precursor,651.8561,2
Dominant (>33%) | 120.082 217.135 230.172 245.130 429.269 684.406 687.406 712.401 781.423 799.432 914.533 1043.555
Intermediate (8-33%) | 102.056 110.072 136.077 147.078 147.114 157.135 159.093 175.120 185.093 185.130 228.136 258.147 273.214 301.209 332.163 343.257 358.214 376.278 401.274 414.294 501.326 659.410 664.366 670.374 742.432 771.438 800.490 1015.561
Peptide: (+229.16)-AQPWSPFIAG
Confidence: 0.99
Mods: a TMT 6/10/11-plex tag on the N-terminus; Formula: C60[13C]4H92N13[15N]O15; Intensity explained: 69%; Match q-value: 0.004; Measured neutral mass: 1301.698 Da; Stretches of unproven order: P3-W4, P6-F7, A9-G10
Annotation: 147.078 = y2 | 301.209 = b1 | 429.269 = b2 | 712.401 = b4 | 799.432 = b5 | 1043.555 = b7 | 781.423 = b5-18 | 273.214 = a1 | 401.274 = a2 | 684.406 = a4 | 771.438 = a5 | 1015.561 = a7 | 157.135 = int IA-28 | 185.093 = int SP | 185.130 = int IA | 217.135 = int PF-28 | 245.130 = int PF | 332.163 = int SPF | 358.214 = int PFI | 120.082 = imm F | 159.093 = imm W | 230.172 = whole tag

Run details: This one is from Cupriavidus necator H16. Conditions of this sample: strain: H16; material: cells. Peptides were produced with trypsin as the protease. The spectra were recorded on Q Exactive. The peak lists were processed by MaxQuant, which moves fragments of known charge to their 1+ m/z.